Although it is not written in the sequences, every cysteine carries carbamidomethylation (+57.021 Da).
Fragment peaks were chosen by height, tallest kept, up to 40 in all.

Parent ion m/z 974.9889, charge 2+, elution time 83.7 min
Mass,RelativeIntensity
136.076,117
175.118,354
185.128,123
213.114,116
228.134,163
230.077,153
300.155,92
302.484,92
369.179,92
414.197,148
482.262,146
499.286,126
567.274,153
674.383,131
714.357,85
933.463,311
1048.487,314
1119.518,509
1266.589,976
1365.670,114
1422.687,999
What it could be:
- ALDNIGVFADGSDSAVLER: high, 99%
Modifications: none; Calculated monoisotopic mass: 1947.9538 Da; Share of listed intensity explained: 88%; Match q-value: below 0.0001; Order not fixed by the main ion series: A1-L2, G11-D13, S14-E18
Assignments: 175.118 [y1], 185.128 [b2], 228.134 [internal NI], 230.077 [internal DN], 300.155 [b3], 414.197 [b4], 499.286 [y4-NH3], 567.274 [b6-NH3], 674.383 [y6], 933.463 [y9], 1048.487 [y10], 1119.518 [y11], 1266.589 [y12], 1365.670 [y13], 1422.687 [y14]

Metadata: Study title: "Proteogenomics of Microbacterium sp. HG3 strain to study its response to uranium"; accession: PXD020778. The sample comes from Microbacterium sp. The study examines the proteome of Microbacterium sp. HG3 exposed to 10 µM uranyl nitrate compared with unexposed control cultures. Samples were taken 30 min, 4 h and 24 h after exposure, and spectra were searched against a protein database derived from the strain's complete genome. Experimental condition: strain: HG3. The protein sample was treated with trypsin for digestion. Measured on Q Exactive HF.